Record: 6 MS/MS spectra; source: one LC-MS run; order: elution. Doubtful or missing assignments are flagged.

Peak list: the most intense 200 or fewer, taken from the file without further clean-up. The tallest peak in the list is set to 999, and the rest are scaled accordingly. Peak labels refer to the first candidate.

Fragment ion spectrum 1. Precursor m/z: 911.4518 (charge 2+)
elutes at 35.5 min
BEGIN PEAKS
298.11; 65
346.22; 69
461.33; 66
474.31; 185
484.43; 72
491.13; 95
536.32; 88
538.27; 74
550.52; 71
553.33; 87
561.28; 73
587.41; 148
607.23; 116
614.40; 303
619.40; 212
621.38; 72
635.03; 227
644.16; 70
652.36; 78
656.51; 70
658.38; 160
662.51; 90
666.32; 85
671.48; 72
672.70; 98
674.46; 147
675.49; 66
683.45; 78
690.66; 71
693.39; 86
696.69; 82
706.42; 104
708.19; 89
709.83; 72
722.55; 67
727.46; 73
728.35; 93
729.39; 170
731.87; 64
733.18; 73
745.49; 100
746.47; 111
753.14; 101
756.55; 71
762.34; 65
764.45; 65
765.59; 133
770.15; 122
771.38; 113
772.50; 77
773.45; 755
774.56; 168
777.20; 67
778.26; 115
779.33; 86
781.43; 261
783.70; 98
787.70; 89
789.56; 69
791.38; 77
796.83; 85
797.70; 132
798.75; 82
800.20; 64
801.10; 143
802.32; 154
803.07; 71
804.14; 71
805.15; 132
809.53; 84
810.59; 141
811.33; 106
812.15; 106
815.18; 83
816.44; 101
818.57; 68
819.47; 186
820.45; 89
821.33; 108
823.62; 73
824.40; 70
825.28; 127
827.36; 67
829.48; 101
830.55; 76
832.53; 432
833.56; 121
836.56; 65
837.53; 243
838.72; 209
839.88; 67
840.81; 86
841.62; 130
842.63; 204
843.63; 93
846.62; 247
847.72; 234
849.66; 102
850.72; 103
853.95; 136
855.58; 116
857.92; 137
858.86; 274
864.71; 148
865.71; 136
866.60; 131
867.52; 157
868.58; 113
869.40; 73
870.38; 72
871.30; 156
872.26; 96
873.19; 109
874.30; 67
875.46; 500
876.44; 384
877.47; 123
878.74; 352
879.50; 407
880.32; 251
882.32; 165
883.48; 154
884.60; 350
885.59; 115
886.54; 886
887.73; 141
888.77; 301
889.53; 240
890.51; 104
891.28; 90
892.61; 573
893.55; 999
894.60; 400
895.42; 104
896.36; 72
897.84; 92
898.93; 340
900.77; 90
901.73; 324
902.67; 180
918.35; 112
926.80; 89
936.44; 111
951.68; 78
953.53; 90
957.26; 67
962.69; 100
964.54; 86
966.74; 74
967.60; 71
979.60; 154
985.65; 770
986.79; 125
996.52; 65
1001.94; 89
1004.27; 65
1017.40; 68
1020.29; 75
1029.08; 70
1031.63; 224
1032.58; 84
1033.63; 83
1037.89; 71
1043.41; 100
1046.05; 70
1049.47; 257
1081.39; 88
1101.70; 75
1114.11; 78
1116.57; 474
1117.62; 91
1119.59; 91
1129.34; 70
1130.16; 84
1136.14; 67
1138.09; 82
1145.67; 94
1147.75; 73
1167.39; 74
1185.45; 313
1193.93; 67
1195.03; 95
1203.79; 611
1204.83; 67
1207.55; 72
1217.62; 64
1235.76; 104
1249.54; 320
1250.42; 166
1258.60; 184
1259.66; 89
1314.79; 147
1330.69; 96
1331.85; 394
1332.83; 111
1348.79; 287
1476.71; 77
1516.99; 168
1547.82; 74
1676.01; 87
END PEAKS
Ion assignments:
y4: 346.22
y6 +IQ: 587.41
y7 +A: 658.38
y8 +D: 773.45
y9 +I: 886.54
y10 +V: 985.65
y11 +M: 1116.57
y12 +S: 1203.79
y13 +Q: 1331.85
y15 +GQ: 1516.99
y16++ +M[Oxidation]: 832.53
b5: 491.13
b6 +Q: 619.40
b7 +S: 706.42
b8 +M: 837.53
b9 +V: 936.44
b10 +I: 1049.47
b13 +DAI: 1348.79
b14 +Q: 1476.71
b15 +A: 1547.82
b8-H2O: 819.47
b9-H2O: 918.35
b12-H2O: 1217.62
b13-H2O: 1330.69
a12: 1207.55
y5 or b5-NH3: 474.31
y8 M+1: 774.56
y9 M+1: 887.73
y10 M+1: 986.79
y11 M+1: 1117.62
y12 M+1: 1204.83
y13 M+1: 1332.83
Possible identities:
* SAM[Oxidation]GQQSMVIDAIQAGAK [good, 90%]
Error: +7.1 ppm
Intensity explained: 26%
Cleavages seen: 13 of 17
Organism: Bacillus subtilis
Residues the ladder does not order: S1-A2, G4-Q5, G16-K18

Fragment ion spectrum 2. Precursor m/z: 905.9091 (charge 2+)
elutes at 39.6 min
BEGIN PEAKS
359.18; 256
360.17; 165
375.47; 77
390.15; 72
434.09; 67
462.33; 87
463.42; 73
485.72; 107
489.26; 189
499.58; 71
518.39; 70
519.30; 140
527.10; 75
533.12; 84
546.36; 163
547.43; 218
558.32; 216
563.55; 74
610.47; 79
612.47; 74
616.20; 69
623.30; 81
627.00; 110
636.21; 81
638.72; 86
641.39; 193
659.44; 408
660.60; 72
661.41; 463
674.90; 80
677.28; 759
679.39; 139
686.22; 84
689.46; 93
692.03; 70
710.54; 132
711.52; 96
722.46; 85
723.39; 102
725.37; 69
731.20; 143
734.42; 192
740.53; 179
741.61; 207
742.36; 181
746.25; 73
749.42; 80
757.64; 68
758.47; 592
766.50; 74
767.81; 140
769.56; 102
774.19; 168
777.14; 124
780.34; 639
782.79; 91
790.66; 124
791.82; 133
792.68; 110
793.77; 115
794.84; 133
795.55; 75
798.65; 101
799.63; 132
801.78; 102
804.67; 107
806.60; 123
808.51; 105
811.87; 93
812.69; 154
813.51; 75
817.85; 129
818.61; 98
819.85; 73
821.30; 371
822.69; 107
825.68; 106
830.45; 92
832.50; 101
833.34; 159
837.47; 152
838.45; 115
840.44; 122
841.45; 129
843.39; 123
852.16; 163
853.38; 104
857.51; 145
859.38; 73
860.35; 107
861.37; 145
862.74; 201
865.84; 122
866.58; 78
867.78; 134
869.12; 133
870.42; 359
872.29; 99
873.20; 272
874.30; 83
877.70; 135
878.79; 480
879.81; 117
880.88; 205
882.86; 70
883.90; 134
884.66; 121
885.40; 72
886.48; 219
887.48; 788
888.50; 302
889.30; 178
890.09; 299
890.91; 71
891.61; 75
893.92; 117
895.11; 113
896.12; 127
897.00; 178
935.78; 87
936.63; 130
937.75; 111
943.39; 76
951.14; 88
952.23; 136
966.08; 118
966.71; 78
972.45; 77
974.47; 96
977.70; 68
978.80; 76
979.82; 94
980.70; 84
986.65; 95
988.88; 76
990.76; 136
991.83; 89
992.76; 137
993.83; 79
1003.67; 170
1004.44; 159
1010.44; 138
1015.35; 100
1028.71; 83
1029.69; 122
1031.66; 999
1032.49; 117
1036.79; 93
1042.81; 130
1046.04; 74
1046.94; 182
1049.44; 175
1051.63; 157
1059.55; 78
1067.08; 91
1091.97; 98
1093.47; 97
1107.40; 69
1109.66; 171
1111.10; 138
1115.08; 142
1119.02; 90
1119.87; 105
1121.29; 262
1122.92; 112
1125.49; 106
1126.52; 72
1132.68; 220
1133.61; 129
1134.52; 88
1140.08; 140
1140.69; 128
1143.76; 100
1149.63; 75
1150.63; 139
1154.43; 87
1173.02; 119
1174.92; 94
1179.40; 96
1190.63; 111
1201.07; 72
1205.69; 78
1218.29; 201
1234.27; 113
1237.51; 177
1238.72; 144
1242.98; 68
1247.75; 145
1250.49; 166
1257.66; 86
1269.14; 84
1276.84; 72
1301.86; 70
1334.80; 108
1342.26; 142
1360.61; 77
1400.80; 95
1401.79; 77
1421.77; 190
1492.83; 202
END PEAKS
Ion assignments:
y6: 661.41
y7 +C[Carbamidomethyl]: 821.30
y9 +PL: 1031.66
y10 +T: 1132.68
y12 +SD: 1334.80
y13 +S: 1421.77
y14 +A: 1492.83
b3 +[Carbamidomethyl]-NFA: 390.15
b6 +SSD: 679.39
b7 +T: 780.34
b10 +PLC[Carbamidomethyl]: 1150.63
b12 +PL: 1360.61
b8-H2O: 859.38
b9-H2O: 972.45
b5-H2O or y5-H2O: 546.36
y11 or b11: 1247.75
p-H2O++: 897.00
y9 M+1: 1032.49
y10 M+1: 1133.61
Possible identities:
* [Carbamidomethyl]-NFASSDTPLC[Carbamidomethyl]PLC[Carbamidomethyl]GSK [fair, 70%]

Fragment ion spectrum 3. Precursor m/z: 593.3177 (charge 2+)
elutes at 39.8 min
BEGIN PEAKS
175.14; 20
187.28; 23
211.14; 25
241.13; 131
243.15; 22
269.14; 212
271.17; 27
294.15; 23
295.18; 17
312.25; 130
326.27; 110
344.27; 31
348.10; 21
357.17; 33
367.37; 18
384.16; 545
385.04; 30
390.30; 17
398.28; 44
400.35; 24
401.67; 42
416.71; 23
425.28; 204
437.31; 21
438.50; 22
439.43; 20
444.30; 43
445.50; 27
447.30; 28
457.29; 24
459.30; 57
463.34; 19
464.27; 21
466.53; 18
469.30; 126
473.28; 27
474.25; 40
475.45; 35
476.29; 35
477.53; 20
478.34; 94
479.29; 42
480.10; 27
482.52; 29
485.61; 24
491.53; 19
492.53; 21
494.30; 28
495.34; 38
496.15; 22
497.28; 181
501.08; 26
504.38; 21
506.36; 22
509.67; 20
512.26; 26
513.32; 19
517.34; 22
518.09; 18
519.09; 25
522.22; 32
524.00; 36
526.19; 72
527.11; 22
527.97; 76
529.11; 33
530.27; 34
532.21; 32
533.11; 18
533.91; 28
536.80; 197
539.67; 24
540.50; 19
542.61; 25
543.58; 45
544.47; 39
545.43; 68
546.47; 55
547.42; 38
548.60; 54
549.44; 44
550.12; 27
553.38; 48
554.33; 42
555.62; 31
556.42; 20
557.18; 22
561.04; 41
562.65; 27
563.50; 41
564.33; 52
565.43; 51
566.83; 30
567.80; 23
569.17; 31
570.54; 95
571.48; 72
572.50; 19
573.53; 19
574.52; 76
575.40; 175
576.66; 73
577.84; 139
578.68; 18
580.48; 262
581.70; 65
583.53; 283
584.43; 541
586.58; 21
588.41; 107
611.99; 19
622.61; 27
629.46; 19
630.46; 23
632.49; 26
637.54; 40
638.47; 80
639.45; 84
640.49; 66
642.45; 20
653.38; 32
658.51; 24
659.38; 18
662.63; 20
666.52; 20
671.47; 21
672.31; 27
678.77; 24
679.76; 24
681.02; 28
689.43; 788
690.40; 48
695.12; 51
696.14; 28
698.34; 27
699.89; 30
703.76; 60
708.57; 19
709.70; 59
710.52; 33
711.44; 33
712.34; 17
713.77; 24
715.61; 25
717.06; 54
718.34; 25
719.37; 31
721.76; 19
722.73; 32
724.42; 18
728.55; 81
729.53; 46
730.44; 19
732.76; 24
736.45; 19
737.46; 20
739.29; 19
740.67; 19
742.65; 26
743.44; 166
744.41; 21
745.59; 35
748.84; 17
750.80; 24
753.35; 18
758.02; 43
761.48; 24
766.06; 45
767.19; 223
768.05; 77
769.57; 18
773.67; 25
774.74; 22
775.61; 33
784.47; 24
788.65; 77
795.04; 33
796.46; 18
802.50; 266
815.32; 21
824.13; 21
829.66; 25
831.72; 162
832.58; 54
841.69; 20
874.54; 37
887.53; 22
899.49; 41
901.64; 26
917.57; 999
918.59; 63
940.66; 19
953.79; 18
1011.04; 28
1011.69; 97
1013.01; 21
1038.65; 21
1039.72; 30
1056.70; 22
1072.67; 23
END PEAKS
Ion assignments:
y1 +R: 175.14
y2 +H: 312.25
y3 +L: 425.28
y4 +Y: 588.41
y5 +T: 689.43
y6 +L: 802.50
y7 +D: 917.57
b2 +[Delta:H(2)C(2)]-IE: 269.14
b3 +D: 384.16
b4 +L: 497.28
b6 +TY: 761.48
b7 +L: 874.54
b8 +H: 1011.69
y6-H2O: 784.47
y7-H2O: 899.49
b6-H2O: 743.44
a2: 241.13
a4: 469.30
p-H2O++: 584.43
b3 M+1: 385.04
y5 M+1: 690.40
b6-H2O M+1: 744.41
y7 M+1: 918.59
Possible identities:
* [Delta:H(2)C(2)]-IEDLTYLHR [fair, 75%]

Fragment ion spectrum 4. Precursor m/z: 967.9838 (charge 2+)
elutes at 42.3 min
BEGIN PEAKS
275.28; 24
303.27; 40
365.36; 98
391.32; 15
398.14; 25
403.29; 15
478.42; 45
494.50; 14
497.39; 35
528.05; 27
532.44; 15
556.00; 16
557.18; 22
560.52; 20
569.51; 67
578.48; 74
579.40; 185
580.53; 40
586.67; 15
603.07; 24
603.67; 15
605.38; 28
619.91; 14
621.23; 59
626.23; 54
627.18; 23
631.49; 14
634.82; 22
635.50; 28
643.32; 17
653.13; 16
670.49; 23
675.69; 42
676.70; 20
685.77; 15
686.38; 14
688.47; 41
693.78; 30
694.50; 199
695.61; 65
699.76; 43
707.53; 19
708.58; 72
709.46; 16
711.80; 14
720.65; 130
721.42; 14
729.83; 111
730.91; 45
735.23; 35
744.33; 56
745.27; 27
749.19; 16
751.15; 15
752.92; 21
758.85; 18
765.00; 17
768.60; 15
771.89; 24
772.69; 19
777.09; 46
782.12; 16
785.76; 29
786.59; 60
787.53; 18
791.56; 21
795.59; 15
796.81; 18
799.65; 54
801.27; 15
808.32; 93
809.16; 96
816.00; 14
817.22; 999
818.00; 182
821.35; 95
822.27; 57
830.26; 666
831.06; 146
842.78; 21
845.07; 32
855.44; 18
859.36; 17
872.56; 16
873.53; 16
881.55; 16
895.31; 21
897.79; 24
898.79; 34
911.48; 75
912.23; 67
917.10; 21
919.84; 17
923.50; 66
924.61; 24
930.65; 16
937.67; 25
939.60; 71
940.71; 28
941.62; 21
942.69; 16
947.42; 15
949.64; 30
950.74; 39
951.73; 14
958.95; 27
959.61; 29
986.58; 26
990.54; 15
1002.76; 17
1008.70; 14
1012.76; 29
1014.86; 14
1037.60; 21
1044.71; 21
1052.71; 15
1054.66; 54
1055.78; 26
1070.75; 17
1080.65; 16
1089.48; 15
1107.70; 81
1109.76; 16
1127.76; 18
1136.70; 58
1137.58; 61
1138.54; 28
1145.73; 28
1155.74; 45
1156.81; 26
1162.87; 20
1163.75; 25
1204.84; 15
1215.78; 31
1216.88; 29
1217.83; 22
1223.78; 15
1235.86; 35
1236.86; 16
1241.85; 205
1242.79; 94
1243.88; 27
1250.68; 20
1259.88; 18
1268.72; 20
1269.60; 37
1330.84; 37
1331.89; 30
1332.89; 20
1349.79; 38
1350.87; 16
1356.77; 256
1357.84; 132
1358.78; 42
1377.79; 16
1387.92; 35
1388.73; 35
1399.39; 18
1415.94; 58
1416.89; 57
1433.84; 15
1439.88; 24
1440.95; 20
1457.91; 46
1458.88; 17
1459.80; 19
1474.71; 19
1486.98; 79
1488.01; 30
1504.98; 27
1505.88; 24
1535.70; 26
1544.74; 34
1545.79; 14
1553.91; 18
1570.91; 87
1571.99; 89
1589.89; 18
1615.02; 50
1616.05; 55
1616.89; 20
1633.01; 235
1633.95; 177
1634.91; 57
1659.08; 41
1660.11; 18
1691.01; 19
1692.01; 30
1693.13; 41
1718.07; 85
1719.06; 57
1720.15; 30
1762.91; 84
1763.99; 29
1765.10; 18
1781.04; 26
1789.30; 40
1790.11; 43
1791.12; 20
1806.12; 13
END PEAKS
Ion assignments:
y3 +FAK: 365.36
y4 +L: 478.42
y5 +T: 579.40
y6 +D: 694.50
y9 +GGD: 923.50
y11 +GR: 1136.70
y12 +V: 1235.86
y13 +N: 1349.79
y16 +PGE: 1633.01
y16++: 817.22
b2 +[Delta:H(2)C(2)]-IY: 303.27
b7: 799.65
b9 +GR: 1012.76
b12 +GGD: 1241.85
b13 +D: 1356.77
b14 +T: 1457.91
b14++: 729.83
b15 +L: 1570.91
b16 +F: 1718.07
y7-H2O: 791.56
y16-H2O: 1615.02
y16-H2O++: 808.32
b14-H2O: 1439.88
b14-H2O++: 720.65
a2: 275.28
y5 M+1: 580.53
y6 M+1: 695.61
y9 M+1: 924.61
y12 M+1: 1236.86
b12 M+1: 1242.79
y13 M+1: 1350.87
b13 M+1: 1357.84
b14-H2O M+1: 1440.95
b14 M+1: 1458.88
b15 M+1: 1571.99
y16 M+1: 1633.95
b16 M+1: 1719.06
Possible identities:
* [Delta:H(2)C(2)]-IYPGENVGRGGDDTLFAK [fair, 80%]

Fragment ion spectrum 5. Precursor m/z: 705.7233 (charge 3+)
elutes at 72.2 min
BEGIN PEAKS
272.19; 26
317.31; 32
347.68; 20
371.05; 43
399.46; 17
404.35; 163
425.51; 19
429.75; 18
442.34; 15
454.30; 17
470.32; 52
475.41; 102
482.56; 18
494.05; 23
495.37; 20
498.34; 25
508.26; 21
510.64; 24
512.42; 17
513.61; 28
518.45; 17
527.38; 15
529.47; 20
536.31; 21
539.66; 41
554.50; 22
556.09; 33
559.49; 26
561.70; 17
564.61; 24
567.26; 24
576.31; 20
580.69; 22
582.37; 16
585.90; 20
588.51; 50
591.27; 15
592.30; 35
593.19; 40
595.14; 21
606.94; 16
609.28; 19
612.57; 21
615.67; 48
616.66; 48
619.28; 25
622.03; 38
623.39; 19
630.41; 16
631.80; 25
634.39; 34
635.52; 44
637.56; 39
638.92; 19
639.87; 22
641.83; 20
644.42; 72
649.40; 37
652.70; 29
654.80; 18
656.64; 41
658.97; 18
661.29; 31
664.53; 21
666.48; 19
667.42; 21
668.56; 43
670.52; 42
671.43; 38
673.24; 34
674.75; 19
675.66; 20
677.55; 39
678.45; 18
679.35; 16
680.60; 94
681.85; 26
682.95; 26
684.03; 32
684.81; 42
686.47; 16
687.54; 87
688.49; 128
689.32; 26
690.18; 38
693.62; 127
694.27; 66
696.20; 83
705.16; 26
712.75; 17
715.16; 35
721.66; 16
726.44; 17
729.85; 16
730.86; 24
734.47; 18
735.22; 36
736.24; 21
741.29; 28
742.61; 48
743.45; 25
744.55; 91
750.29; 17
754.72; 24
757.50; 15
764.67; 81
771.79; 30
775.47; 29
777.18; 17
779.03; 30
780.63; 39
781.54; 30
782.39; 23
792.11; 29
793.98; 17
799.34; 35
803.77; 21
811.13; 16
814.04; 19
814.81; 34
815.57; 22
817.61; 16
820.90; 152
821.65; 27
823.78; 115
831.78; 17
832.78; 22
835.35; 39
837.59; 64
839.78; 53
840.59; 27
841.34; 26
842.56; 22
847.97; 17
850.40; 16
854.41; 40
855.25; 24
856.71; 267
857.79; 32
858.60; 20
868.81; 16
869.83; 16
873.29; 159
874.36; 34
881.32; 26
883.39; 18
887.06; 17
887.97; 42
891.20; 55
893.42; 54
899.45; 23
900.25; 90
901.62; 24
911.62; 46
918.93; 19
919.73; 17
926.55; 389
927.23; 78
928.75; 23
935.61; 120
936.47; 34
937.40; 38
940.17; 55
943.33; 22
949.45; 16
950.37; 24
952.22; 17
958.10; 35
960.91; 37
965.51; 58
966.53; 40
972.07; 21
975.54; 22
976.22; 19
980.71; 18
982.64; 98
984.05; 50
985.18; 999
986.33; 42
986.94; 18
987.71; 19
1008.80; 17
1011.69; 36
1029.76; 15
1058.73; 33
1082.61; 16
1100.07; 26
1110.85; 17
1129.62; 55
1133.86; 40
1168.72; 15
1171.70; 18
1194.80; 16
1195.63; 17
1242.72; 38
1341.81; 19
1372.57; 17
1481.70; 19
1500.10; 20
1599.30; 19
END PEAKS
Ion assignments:
y3 +AVK: 317.31
y4 +S: 404.35
y5 +A: 475.41
y6 +L: 588.51
y7 +K[Formyl]: 744.55
y15++: 823.78
y16++ +V: 873.29
y18++ +AV: 958.10
b3 +AEA: 272.19
b5 +VV: 470.32
b10: 982.64
b11 +F: 1129.62
b12 +L: 1242.72
b14++ +EK[Formyl]: 764.67
b15++ +L: 820.90
b16++ +A: 856.71
b17++ +S: 900.25
b18++ +A: 935.61
b19++ +V: 985.18
b18-H2O++: 926.55
Possible identities:
* AEAVVC[Carbamidomethyl]APALFLEK[Formyl]LASAVK [good, 90%]
Error: +1.7 ppm
Intensity explained: 37%
Cleavages seen: 14 of 19
Organism: Bacillus subtilis
Residues the ladder does not order: A1-E2, C6-L10

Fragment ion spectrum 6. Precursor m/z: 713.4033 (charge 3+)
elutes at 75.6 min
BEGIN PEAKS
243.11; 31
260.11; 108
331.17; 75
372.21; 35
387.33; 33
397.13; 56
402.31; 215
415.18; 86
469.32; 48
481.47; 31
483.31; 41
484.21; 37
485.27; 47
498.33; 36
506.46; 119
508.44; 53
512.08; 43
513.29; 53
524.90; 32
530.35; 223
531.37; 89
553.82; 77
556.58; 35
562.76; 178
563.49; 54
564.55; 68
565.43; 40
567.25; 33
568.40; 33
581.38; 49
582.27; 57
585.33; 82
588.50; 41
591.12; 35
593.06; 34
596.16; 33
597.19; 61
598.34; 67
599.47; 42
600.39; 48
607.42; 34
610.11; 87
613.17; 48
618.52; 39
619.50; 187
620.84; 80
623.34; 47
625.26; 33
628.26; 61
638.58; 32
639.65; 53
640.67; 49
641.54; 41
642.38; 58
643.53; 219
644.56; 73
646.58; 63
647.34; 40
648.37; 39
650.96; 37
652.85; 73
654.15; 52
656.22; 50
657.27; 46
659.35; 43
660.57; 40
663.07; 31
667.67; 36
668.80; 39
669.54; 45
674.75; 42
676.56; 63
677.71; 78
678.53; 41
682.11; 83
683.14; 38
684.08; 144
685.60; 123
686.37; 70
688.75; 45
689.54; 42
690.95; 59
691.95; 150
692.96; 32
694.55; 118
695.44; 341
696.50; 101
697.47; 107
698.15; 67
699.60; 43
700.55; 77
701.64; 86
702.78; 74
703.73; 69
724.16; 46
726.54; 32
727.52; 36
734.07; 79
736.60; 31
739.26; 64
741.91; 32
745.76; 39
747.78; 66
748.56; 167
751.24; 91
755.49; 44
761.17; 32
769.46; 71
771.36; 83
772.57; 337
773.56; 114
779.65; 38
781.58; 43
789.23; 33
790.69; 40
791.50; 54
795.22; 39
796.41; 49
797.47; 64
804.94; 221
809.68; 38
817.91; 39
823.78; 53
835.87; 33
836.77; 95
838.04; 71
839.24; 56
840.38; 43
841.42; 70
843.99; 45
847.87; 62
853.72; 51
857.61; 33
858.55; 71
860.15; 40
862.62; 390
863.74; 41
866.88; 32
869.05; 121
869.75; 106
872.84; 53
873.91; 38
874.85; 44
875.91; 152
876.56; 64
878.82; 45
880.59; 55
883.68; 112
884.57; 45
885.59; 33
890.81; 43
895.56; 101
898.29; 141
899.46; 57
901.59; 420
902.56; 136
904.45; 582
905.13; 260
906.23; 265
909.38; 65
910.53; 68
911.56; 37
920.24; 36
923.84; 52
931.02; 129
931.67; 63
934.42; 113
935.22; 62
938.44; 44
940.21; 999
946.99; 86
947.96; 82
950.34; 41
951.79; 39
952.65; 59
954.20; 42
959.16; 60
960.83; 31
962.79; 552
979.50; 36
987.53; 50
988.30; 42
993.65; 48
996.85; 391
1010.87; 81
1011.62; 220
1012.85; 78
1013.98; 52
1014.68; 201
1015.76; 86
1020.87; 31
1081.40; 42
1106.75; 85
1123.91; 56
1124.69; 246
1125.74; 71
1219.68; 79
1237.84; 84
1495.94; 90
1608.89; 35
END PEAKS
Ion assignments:
y4: 402.31
y5 +Q: 530.35
y6 +I: 643.53
y7 +E: 772.57
y8 +E: 901.59
y9 +L: 1014.68
y12++ +Q[Deamidated]LL: 685.60
y16++: 862.62
y17++ +S: 906.23
y18++ +L: 962.79
b8: 769.46
b10 +Q[Deamidated]L: 1011.62
b10++: 506.46
b11 +L: 1124.69
b11++: 562.76
b12 +L: 1237.84
b12++: 619.50
b13++ +E: 684.08
b14 +E: 1495.94
b14++: 748.56
b16++ +IQ: 869.05
b17++ +A: 904.45
b18++ +A: 940.21
b19++ +L: 996.85
b17-H2O++: 895.56
b15++ or y15-H2O++: 804.94
y5 M+1: 531.37
y6 M+1: 644.56
y7 M+1: 773.56
y8 M+1: 902.56
y9 M+1: 1015.76
b11 M+1: 1125.74
Possible identities:
* ITLSPEGAQ[Deamidated]LLLEEIQAALK [firm, 99%]
Error: -0.1 ppm
Intensity explained: 43%
Cleavages seen: 14 of 19
Organism: Bacillus subtilis
Residues the ladder does not order: I1-T2, P5-A8, Q9-L10

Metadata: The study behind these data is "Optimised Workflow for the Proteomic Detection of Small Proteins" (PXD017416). Species: Bacillus subtilis subsp. subtilis str. 168. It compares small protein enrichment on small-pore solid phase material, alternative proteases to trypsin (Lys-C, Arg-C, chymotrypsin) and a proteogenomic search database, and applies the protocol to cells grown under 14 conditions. The sample: strain: 168 trp+; material: cells (intracellular proteins); extract: Lys-C digest; method: LTQ Orbitrap Elite, CID. Peptides were generated by digestion with trypsin. Dissociation method: CID. Fragment masses are of low resolution, good to about 0.5 m/z.